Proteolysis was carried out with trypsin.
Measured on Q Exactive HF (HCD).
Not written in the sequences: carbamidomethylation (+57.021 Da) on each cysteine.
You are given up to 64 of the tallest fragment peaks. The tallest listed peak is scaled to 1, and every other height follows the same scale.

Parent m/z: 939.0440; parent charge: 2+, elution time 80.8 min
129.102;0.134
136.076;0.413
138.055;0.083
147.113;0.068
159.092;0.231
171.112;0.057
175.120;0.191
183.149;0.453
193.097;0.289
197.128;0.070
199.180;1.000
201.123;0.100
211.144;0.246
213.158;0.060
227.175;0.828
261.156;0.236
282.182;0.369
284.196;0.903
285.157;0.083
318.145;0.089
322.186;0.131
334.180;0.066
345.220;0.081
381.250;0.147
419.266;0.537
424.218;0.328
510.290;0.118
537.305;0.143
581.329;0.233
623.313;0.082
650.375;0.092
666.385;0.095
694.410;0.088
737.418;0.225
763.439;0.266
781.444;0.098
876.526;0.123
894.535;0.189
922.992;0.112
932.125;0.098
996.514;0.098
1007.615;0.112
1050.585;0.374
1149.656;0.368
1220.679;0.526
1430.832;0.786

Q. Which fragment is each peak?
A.
- 147.113: y1 +K
- 261.156: y2 +N
- 424.218: y3 +Y
- 537.305: y4 +I
- 737.418: y6 +SL
- 1050.585: y9 +EAL
- 1149.656: y10 +V
- 1220.679: y11 +A
- 1430.832: y13 +PI
- 227.175: b2 +LI
- 284.196: b3 +G
- 129.102: y1-H2O
- 199.180: a2
- 171.112: internal-IG
- 183.149: internal-PI-CO
- 201.123: internal-LS
- 211.144: internal-PI
- 282.182: internal-PIA
- 318.145: internal-GYP
- 381.250: internal-PIAV
- 510.290: internal-PIAVE
- 581.329: internal-PIAVEA
- 136.076: Imm-Y

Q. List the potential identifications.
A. LIGYPIAVEALSLIYNK
Match confidence: 99%

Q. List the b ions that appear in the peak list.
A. b2 and b3.